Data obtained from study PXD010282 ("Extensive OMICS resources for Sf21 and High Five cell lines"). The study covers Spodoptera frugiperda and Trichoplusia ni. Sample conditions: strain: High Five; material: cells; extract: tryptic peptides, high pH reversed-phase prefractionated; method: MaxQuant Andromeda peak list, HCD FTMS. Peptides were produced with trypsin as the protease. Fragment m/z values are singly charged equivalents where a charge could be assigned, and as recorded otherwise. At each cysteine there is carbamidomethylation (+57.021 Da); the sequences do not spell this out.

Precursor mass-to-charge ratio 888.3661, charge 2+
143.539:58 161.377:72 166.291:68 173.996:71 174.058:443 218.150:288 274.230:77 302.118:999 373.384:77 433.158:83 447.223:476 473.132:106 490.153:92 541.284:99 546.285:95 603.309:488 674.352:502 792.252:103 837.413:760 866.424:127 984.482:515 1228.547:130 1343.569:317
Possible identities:
1) [+42.0106]-MQMDDEFYAGVNDAK [0.99]
Modified residues: acetylation on the N-terminus; Molecular formula: C75H110N18O28S2; Monoisotopic mass: 1774.7178 Da; Error: -0.1 ppm; Explained intensity: 86%; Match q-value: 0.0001; Protein: RNA-binding protein 28 (LOC113500134, A0A7E5W7H9); Position in protein: 1-15; Neutral mass: 1774.718 Da
Fragment matches: 218.150: y2; 447.223: y4; 546.285: y5; 603.309: y6; 674.352: y7; 837.413: y8; 984.482: y9; 1228.547: y11; 1343.569: y12; 174.058: b1; 302.118: b2; 433.158: b3; 792.252: b6